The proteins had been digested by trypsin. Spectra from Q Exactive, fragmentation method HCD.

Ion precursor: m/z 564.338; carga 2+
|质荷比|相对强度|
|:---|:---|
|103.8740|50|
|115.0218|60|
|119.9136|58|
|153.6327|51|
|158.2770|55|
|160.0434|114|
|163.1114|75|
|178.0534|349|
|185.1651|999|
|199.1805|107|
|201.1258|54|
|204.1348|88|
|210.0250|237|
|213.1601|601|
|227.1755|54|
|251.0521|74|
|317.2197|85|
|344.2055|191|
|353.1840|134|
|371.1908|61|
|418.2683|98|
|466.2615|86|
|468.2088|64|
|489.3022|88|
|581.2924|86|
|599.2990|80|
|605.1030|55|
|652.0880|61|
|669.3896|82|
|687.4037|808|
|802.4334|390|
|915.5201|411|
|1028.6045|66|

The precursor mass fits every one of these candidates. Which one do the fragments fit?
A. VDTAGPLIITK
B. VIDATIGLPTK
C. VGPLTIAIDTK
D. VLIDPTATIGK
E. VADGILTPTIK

Which one? D, VLIDPTATIGK.

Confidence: 99%
Peak assignments: 185.1651 a2, 199.1805 LI-CO internal, 204.1348 y2, 213.1601 b2, 227.1755 LI internal, 317.2197 y3, 344.2055 y7(2+), 371.1908 PTAT internal, 418.2683 y4, 489.3022 y5, 669.3896 y7-H2O, 687.4037 y7, 802.4334 y8, 915.5201 y9, 1028.6045 y10